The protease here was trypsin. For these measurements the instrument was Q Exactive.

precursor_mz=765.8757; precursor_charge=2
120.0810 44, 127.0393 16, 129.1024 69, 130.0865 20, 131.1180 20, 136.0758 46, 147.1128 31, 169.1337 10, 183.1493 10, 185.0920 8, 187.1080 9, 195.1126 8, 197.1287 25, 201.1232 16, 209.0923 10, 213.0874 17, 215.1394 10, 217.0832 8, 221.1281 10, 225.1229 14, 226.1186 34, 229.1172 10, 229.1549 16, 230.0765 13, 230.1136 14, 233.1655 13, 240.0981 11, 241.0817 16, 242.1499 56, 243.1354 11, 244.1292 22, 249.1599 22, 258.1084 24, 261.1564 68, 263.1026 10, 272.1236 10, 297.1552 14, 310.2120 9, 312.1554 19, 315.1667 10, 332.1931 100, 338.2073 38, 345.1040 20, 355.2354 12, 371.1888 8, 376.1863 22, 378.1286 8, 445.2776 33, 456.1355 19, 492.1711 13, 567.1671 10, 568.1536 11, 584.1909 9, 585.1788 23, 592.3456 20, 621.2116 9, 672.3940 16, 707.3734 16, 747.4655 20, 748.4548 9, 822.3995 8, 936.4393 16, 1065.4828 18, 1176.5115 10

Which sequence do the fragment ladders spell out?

In neutral form, the 2+ precursor at m/z 765.8757 has a mass of 1529.737 Da.

y series from the C-terminal end, starting value H2O + H+ (19.018):
y1 147.1128: +128.0950 = K
y2 261.1564: +114.0436 = N
y3 332.1931: +71.0367 = A
y4 445.2776: +113.0845 = L/I
y5 592.3456: +147.0680 = F
y6 707.3734: +115.0278 = D
y7 822.3995: +115.0261 = D
y8 936.4393: +114.0398 = N
y9 1065.4828: +129.0435 = E
What remains between the final y ion and the whole peptide (MH+)? 465.26 = unidentified residues

b series, read from the N-terminus, beginning at a proton (1.007):
b ion 225.1229: +224.1156 = unidentified residues
b ion 338.2073: +113.0844 = L/I

Joining the ladders at b 338.2073 and y 1065.4828: 128.06 = Q

From these steps alone: (224.1156 Da)LQENDDFLANK. Each L may be isoleucine.

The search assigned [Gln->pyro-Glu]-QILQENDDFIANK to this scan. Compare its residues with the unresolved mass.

224.1156 Da is [Gln->pyro-Glu]-QI, whose residues add up to 224.116.
The whole peptide comes to 1529.736 Da, against 1529.737 measured.

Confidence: firm
Fragment matches:
y3+	332.19
y1-H2O+	129.10
y2+	261.16
imm. F	120.08
b3+	338.21
y4+	445.28
y1+	147.11
a2+	197.13
y2-NH3+	244.13
int DFI	376.19
y5+	592.35
y1-NH3+	130.09
int NDD	345.10
y9+	1065.48
y8+	936.44
y6+	707.37
b2+	225.12
int NDDF	492.17
int ILQ	355.24
y10-NH3+	1176.51
y3-NH3+	315.17
a3+	310.21
int DDF	378.13
y7+	822.40